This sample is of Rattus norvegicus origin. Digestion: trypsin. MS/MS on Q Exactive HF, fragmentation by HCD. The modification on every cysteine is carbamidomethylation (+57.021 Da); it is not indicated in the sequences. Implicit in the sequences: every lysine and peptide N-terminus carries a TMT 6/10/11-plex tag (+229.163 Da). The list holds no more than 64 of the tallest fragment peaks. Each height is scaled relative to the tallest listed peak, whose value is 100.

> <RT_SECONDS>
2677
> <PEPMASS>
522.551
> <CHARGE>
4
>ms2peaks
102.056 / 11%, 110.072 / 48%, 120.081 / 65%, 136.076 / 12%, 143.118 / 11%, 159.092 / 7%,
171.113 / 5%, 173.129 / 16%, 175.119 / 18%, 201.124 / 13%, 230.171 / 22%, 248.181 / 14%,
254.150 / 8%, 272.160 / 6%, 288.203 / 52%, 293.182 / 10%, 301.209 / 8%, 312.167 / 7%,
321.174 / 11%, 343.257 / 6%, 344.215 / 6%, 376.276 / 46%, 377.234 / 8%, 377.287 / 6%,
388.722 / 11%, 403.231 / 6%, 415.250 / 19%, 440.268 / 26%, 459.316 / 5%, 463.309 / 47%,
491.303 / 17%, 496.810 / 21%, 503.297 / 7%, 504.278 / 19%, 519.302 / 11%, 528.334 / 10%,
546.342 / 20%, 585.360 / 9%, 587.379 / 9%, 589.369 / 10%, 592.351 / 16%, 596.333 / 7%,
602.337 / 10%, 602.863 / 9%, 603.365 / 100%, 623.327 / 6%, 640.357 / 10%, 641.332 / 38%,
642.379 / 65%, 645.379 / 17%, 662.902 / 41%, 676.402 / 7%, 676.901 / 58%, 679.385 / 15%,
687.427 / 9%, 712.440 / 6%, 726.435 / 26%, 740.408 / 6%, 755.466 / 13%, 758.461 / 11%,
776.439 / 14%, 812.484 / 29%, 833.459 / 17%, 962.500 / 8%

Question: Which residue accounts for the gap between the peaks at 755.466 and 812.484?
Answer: Peak-to-peak difference 57.018; matches glycine (G), residue mass 57.021.

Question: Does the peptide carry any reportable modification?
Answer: No.

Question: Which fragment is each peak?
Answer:
376.276 → y1+ +K
463.309 → y2+ +S
592.351 → y3+ +E
679.385 → y4+ +S
776.439 → y5+ +P
388.722 → y5++
833.459 → y6+ +G
962.500 → y7+ +E
415.250 → b3+ +GAG
528.334 → b4+ +I
585.360 → b5+ +G
642.379 → b6+ +G
755.466 → b7+ +L
812.484 → b8+ +G
254.150 → internal-GIT-H2O
272.160 → internal-GIT
102.056 → E immonium
230.171 → tag ion

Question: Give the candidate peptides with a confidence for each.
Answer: GAGIGGLGITVEGPSESK [confident]

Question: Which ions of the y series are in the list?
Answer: y1, y2, y3, y4, y5, y6 and y7.

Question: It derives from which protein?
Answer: Filamin B (Flnb, A0A0G2JXT8), residues 1355 to 1372.

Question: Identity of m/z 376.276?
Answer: m/z 376.276, ion y1+, the last residue (K), charge 1+.

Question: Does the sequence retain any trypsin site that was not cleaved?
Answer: No missed sites.